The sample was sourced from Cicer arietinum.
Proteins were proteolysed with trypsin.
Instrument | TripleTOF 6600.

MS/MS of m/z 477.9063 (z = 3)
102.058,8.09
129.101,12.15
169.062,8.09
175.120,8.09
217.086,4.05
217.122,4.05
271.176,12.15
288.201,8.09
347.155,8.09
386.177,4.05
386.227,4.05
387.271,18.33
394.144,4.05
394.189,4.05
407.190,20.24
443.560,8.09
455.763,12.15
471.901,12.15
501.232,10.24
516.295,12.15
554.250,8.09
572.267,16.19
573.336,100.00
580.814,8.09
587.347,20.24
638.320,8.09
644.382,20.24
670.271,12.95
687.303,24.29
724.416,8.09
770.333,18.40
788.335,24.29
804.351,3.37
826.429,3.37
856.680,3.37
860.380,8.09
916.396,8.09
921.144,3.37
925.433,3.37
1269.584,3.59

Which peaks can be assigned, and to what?
175.120 (y1 +R), 288.201 (y2 +L), 387.271 (y3 +V), 573.336 (y5 +GE), 644.382 (y6 +A), 501.232 (b4), 572.267 (b5 +A), 687.303 (b6 +D), 788.335 (b7 +T), 916.396 (b9 +AG), 271.176 (y2-NH3), 554.250 (b5-H2O), 670.271 (b6-NH3), 770.333 (b7-H2O), 471.901 (precursor-H2O+++)

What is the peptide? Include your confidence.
{"KQEDADTAGEVLR": "99%"}

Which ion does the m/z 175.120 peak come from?
The peak at m/z 175.120 is the ion y1, which here means the last residue (R), charge 1+.

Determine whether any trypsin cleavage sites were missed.
The count is 1, after K1.

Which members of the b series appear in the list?
b4, b5, b6, b7 and b9.

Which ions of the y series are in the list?
y1, y2, y3, y5 and y6.